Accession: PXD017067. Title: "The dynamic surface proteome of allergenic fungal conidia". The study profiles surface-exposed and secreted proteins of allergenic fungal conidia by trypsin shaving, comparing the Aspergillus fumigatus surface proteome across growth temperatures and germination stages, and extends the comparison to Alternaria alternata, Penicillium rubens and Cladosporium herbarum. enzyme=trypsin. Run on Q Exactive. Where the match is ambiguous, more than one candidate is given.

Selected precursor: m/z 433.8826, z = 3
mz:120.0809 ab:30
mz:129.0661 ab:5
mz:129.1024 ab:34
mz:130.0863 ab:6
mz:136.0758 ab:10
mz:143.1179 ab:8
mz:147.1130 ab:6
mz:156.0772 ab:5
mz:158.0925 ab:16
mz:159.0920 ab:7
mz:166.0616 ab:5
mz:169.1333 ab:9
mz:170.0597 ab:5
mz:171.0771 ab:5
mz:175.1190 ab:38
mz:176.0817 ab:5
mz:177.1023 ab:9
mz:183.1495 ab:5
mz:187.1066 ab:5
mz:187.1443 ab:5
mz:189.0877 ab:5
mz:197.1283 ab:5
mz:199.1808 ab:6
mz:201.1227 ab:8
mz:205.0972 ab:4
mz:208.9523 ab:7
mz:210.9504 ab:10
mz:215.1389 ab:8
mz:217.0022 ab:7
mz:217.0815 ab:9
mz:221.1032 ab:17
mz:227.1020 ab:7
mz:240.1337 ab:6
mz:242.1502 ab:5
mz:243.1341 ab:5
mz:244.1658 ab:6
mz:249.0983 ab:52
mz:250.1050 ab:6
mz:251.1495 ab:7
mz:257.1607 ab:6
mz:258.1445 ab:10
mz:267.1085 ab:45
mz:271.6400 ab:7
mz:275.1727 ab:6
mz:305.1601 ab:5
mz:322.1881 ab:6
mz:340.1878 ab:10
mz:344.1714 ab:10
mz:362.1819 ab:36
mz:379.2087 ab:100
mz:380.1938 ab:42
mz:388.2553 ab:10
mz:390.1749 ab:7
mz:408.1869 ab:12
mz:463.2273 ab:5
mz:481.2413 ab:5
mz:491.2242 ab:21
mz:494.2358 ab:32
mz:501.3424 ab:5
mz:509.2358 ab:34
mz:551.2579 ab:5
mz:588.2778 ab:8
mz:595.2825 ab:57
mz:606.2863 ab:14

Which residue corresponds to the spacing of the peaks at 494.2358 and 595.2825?
It works out to 101.0467, which fits threonine (T) (residue mass 101.0477).

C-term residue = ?
Arginine, symbol R.

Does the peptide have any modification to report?
No reportable modification.

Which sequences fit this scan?
EHLEPVTDGFR - secure, 99%

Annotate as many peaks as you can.
120.0809 (immonium F), 158.0925 (y1-NH3), 169.1333 (PV-CO internal), 175.1190 (y1), 177.1023 (GF-CO internal), 189.0877 (TD-CO internal), 197.1283 (PV internal), 201.1227 (VT internal), 205.0972 (GF internal), 215.1389 (LE-CO internal), 217.0815 (TD internal), 227.1020 (EP internal), 243.1341 (LE internal), 249.0983 (b2-H2O), 251.1495 (HL internal), 267.1085 (b2), 305.1601 (y2-NH3), 322.1881 (y2), 340.1878 (LEP internal), 362.1819 (b3-H2O), 379.2087 (y3), 380.1938 (b3), 481.2413 (a4), 491.2242 (b4-H2O), 494.2358 (y4), 509.2358 (b4), 588.2778 (b5-H2O), 595.2825 (y5), 606.2863 (b5)

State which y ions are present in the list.
y1, y2, y3, y4 and y5.

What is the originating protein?
Catalase-peroxidase (katG, A0A177E2R1, Alternaria alternata), residues 588 to 598.

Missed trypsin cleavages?
Zero missed sites.